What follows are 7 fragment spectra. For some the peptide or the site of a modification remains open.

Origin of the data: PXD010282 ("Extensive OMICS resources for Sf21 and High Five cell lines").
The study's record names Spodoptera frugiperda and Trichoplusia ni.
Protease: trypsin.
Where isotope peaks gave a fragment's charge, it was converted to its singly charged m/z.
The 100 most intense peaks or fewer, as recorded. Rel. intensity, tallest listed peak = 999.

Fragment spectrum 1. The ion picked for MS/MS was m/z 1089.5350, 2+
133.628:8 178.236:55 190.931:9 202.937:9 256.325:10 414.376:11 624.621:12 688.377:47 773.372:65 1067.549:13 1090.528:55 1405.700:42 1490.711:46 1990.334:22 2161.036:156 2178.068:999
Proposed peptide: RLTESADC(cam)VMVLDNTALNR
Estimated probability: 60%
Fragment assignments: y6 at 688.377 | y12 at 1405.700 | b7 at 773.372 | b13 at 1490.711 | precursor at 2178.068

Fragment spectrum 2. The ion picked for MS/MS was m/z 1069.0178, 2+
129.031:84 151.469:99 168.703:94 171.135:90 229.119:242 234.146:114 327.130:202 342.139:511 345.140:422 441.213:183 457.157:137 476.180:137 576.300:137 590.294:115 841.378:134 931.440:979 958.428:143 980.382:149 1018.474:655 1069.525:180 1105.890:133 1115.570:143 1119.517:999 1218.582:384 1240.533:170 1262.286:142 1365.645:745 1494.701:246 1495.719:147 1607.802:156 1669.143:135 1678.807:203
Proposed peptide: SANSVALEFVTSPEDDTINK
Estimated probability: 90%
Modifications: none; Formula: C91H145N23O36; Calculated mass: 2136.0223 Da; Explained intensity: 62%; Cleavages seen: 8 of 19; Protein's organism: Trichoplusia ni
Fragment assignments: y8 at 931.440 | y9 at 1018.474 | y10 at 1119.517 | y11 at 1218.582 | y12 at 1365.645 | y13 at 1494.701 | y14 at 1607.802 | y15 at 1678.807 | b4-H2O at 342.139 | b5-H2O at 441.213 | int. PEDD at 457.157

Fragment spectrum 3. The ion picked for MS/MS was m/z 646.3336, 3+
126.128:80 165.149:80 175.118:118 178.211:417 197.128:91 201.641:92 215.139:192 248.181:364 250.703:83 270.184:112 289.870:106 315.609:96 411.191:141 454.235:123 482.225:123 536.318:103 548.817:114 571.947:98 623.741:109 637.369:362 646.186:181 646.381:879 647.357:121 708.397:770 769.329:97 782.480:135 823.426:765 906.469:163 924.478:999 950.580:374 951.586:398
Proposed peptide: ELADAEISALTDATTIFR
Estimated probability: 90%
Modifications: none; Formula: C84H137N21O31; Calculated mass: 1935.9789 Da; Explained intensity: 49%; Cleavages seen: 6 of 17
Fragment assignments: y1 at 175.118 | y4 at 536.318 | y5 at 637.369 | y6 at 708.397 | y7 at 823.426 | y8 at 924.478 | y8-H2O at 906.469 | y8-NH3++ at 454.235 | b4-H2O at 411.191 | b5-H2O at 482.225 | a2 at 215.139

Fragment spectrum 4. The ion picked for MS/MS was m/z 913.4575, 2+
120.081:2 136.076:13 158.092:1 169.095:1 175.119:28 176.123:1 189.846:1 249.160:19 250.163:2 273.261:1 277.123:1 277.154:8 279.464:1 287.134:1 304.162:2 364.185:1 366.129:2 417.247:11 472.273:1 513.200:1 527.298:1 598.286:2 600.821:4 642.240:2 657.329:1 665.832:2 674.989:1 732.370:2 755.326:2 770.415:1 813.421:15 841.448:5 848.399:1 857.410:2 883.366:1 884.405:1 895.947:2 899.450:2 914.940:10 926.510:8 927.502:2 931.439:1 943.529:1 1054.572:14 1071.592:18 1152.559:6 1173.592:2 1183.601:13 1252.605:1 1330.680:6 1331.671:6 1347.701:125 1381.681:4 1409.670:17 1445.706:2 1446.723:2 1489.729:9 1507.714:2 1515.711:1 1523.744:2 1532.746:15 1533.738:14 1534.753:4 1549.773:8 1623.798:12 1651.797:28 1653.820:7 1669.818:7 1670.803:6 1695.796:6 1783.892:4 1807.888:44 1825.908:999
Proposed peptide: IYSDFEQIRQEIER
Estimated probability: 90%
Modifications: none; Formula: C80H124N22O27; Calculated mass: 1824.9006 Da; Explained intensity: 91%; Cleavages seen: 10 of 13; Protein's organism: Trichoplusia ni
Fragment assignments: y1 at 175.119 | y2 at 304.162 | y3 at 417.247 | y7 at 943.529 | y7++ at 472.273 | y8 at 1071.592 | y9++ at 600.821 | y10 at 1347.701 | y12 at 1549.773 | b2 at 277.154 | b3 at 364.185 | b6 at 755.326 | b9 at 1152.559 | b11 at 1409.670 | b13 at 1651.797 | y1-NH3 at 158.092 | y2-NH3 at 287.134 | y6-NH3 at 813.421 | y7-NH3 at 926.510 | y8-NH3 at 1054.572 | y8-H2O++ at 527.298 | y9-NH3 at 1183.601 | y10-NH3 at 1330.680 | y11-NH3 at 1445.706 | y12-NH3 at 1532.746 | y13-NH3 at 1695.796 | y13-NH3++ at 848.399 | a2 at 249.160 | a11 at 1381.681 | a13 at 1623.798 | precursor at 1825.908 | int. YSD at 366.129 | int. YSDF at 513.200 | F immonium at 120.081 | Y immonium at 136.076 | y1 iso1 at 176.123 | a2 iso1 at 250.163 | y12-NH3 iso1 at 1533.738 | y12-NH3 iso2 at 1534.753

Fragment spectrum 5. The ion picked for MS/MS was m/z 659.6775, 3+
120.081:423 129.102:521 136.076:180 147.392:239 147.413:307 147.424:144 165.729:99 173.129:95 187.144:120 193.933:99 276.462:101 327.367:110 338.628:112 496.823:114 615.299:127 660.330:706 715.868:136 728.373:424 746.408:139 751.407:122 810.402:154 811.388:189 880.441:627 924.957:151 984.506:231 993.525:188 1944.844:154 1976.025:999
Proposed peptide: KLEDELQQIEEKFEAK
Estimated probability: 90%
Modifications: none; Formula: C87H141N21O31; Calculated mass: 1976.0102 Da; Explained intensity: 40%; Cleavages seen: 6 of 15
Fragment assignments: y6 at 751.407 | y7 at 880.441 | y8 at 993.525 | y15++ at 924.957 | b5 at 615.299 | b6 at 728.373 | b8 at 984.506 | y1-H2O at 129.102 | F immonium at 120.081

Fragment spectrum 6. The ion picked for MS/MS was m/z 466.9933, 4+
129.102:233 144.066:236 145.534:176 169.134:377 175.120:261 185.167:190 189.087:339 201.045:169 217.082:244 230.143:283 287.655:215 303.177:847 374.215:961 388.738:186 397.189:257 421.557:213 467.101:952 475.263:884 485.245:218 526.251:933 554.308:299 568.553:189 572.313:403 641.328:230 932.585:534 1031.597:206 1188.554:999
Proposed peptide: DTETHAVKPVQSPTAAGR
Estimated probability: 70%
Close rivals: DTESHAVKPIQSPTAAGR 20%
More than one peptide fits the precursor and some of the fragments.
Fragment assignments for the first candidate: y1 at 175.120 | y3 at 303.177 | y4 at 374.215 | y5 at 475.263 | y6 at 572.313 | b2 at 217.082 | y6-H2O at 554.308 | a2 at 189.087

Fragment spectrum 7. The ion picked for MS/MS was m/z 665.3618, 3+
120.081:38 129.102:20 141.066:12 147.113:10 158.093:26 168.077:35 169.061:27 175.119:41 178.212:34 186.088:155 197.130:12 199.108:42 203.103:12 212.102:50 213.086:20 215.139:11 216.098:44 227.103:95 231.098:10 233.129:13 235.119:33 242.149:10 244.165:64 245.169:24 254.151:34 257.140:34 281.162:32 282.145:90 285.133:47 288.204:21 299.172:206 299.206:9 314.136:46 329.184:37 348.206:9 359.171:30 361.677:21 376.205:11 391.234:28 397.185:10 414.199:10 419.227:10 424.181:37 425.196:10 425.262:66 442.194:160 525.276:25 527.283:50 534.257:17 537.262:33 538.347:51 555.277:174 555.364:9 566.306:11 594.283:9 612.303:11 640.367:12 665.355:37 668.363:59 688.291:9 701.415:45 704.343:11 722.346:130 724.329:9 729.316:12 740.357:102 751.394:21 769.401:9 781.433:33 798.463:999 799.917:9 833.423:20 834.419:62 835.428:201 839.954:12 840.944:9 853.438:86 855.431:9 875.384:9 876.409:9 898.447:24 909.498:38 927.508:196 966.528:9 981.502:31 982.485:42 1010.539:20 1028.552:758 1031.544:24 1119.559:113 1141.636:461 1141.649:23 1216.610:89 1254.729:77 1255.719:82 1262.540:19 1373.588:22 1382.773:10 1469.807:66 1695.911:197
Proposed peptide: QGIPESQIITEPYLHLR
Estimated probability: 99%
Modifications: none; Formula: C90H144N24O27; Calculated mass: 1993.0633 Da; Explained intensity: 77%; Cleavages seen: 14 of 16; Protein's organism: Trichoplusia ni
Fragment assignments: y1 at 175.119 | y2 at 288.204 | y3 at 425.262 | y4 at 538.347 | y5 at 701.415 | y6 at 798.463 | y7 at 927.508 | y8 at 1028.552 | y9 at 1141.636 | y10 at 1254.729 | y11 at 1382.773 | y12 at 1469.807 | y14 at 1695.911 | b2 at 186.088 | b3 at 299.172 | b6 at 612.303 | b7 at 740.357 | b8 at 853.438 | b9 at 966.528 | y6-NH3 at 781.433 | y7-H2O at 909.498 | y8-H2O at 1010.539 | y14-NH3++ at 839.954 | b2-H2O at 168.077 | b2-NH3 at 169.061 | b3-H2O at 281.162 | b3-NH3 at 282.145 | b6-H2O at 594.283 | b7-H2O at 722.346 | b8-H2O at 835.428 | a2 at 158.093 | int. IT-H2O at 197.130 | int. PE-CO at 199.108 | int. TE-CO at 203.103 | int. TE-H2O at 213.086 | int. IT at 215.139 | int. SQ at 216.098 | int. PE at 227.103 | int. TE at 231.098 | int. QI at 242.149 | int. PES at 314.136 | int. SQI at 329.184 | int. PESQ at 442.194 | int. PESQI at 555.277 | int. PESQII at 668.363